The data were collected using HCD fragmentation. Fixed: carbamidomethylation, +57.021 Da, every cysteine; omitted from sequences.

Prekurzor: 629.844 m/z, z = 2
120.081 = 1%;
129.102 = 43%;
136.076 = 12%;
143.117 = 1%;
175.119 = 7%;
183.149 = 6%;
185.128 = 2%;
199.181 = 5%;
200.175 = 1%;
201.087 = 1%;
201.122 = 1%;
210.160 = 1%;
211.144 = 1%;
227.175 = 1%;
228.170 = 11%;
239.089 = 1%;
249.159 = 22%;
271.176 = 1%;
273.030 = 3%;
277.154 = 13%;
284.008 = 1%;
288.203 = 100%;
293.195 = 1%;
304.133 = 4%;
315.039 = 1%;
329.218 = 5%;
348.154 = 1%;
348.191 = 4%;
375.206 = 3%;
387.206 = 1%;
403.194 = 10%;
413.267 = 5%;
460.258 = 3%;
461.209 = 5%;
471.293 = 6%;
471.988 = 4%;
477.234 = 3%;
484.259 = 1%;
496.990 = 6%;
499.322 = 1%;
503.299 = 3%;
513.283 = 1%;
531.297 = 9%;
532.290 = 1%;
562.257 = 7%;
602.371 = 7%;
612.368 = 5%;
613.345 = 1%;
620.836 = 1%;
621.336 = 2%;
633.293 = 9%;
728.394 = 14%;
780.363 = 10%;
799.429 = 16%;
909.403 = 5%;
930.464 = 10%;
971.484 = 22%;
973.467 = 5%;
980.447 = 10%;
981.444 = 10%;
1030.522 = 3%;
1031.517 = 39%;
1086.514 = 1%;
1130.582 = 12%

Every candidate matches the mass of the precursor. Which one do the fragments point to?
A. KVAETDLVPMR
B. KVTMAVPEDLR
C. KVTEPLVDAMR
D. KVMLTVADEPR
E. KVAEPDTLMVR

Best fit: B
Matched b and y ions per candidate: 4 for A, 12 for B, 6 for C, 4 for D and 4 for E.

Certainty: 99%
Identified fragments:
  175.119 y(1)
  200.175 a(2)
  201.122 internal-VT
  210.160 b(2)-H2O
  211.144 b(2)-NH3
  228.170 b(2)
  271.176 y(2)-NH3
  288.203 y(2)
  304.133 internal-TMA
  329.218 b(3)
  460.258 b(4)
  503.299 a(5)
  513.283 b(5)-H2O
  531.297 b(5)
  620.836 precursor-H2O(2+)
  621.336 precursor-NH3(2+)
  728.394 y(6)
  799.429 y(7)
  930.464 y(8)
  971.484 b(9)
  1031.517 y(9)
  1130.582 y(10)